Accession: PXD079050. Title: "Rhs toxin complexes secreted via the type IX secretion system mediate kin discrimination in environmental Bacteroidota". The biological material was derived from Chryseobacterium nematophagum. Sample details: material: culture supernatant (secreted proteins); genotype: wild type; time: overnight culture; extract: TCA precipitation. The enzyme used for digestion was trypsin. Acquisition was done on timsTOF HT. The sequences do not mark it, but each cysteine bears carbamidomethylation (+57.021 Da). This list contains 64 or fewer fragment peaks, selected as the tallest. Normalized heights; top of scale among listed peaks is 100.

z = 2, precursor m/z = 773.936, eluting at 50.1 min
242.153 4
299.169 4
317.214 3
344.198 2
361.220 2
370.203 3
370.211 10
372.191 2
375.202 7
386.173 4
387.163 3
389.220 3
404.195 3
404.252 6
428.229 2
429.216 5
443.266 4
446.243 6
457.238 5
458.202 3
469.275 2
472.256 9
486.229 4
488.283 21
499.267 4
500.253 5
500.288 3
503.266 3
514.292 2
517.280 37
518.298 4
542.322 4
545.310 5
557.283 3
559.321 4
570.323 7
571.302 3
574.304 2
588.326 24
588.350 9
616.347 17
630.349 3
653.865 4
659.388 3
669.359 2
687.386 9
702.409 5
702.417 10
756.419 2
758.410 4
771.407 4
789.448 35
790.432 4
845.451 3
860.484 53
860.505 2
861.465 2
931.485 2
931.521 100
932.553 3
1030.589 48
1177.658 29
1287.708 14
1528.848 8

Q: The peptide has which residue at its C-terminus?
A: Lysine, i.e. K.

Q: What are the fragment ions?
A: y10 931.52, y9 860.48, y11 1030.59, b5 517.28, y8 789.45, y12 1177.66, b6 616.35, y13-18 1287.71, y7 702.42, b4 370.21, a6 588.35, b7 687.39, int(QFV) 375.20, int(GLQF) 446.24, y4 404.25, b5-17 500.25, int(GLQ) 299.17, b8 758.41, b5-18 499.27, b3 242.15, y5 518.30, a7 659.39, y3 317.21, y5-18 500.29, int(LQF) 389.22, b9 845.45, int(NSGL) 372.19

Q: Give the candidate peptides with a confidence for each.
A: AGLQFVAASIANSGLK
Conf.: 99%
Competing matches: none close

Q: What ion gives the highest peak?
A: The ion y10 accounts for m/z 931.521: the last 10 residues (AASIANSGLK), charge 1+.

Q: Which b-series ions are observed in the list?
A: b3, b4, b5, b6, b7, b8 and b9.